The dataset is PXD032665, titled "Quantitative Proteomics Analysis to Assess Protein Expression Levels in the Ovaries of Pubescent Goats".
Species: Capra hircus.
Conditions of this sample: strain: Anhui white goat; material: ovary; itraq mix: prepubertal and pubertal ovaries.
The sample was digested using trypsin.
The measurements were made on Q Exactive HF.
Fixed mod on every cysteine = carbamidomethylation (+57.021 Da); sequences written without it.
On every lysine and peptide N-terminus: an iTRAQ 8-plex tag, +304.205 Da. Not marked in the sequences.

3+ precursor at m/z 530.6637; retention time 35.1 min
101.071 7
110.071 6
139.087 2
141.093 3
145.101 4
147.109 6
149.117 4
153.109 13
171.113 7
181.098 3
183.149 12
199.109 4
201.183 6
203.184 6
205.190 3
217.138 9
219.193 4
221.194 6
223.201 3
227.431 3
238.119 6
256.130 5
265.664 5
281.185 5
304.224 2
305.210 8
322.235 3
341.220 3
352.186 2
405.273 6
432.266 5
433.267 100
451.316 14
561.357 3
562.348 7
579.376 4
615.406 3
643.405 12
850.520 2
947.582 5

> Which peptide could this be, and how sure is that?
QPLPTGLQK
Estimated confidence: 99%

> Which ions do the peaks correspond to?
mz,ion
101.071,imm Q
171.113,int. GL
181.098,int. PT-H2O
199.109,int. PT
238.119,int. PTG-H2O
256.130,int. PTG
305.210,whole tag
405.273,a1
433.267,b1
451.316,y1
562.348,y2-NH3
579.376,y2
615.406,a3
643.405,b3
850.520,y5
947.582,y6

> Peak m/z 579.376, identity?
The peak at m/z 579.376 is y2: the last 2 residues (QK), charge 1+.